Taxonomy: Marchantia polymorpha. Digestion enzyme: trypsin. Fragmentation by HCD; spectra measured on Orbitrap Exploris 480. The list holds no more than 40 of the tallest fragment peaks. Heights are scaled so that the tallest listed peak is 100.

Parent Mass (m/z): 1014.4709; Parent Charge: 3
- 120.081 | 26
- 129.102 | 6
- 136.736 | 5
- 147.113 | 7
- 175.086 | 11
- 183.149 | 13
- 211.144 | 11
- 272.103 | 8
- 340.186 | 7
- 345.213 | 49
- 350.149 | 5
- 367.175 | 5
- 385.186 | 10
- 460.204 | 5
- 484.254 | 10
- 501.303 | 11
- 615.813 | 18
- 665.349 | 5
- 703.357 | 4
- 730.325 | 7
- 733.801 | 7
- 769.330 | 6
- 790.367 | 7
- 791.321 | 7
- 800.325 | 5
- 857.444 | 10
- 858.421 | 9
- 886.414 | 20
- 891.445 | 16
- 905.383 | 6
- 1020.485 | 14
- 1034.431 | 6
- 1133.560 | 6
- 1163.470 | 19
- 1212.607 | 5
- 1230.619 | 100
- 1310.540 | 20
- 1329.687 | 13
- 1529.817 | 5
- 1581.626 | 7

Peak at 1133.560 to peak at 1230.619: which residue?
With a residue mass of 97.053, proline (P) matches the gap of 97.059.

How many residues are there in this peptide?
28 residues.

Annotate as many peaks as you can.
147.113 = y1+ +K; 345.213 = y3+ +PT; 501.303 = y5+ +GV; 703.357 = y7+ +SD; 891.445 = y9+ +TS; 1020.485 = y10+ +E; 1133.560 = y11+ +L; 1230.619 = y12+ +P; 615.813 = y12++; 1329.687 = y13+ +V; 665.349 = y13++; 1529.817 = y15+ +SI; 460.204 = b4+; 905.383 = b9+; 1034.431 = b10+ +E; 1163.470 = b11+ +E; 1310.540 = b12+ +F; 800.325 = b14++ +W[+15.9949]S; 129.102 = y1-H2O+; 1212.607 = y12-H2O+; 857.444 = y16-H2O++; 1581.626 = b14-H2O+; 791.321 = b14-H2O++; 183.149 = internal-PL-CO; 211.144 = internal-PL; 340.186 = internal-PLE; 350.149 = internal-FW[+15.9949]; 120.081 = imm(F)

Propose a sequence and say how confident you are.
DKSETTGADEEFW[+15.9949]SIVPLETSSDGVPTK
Conf.: fairly confident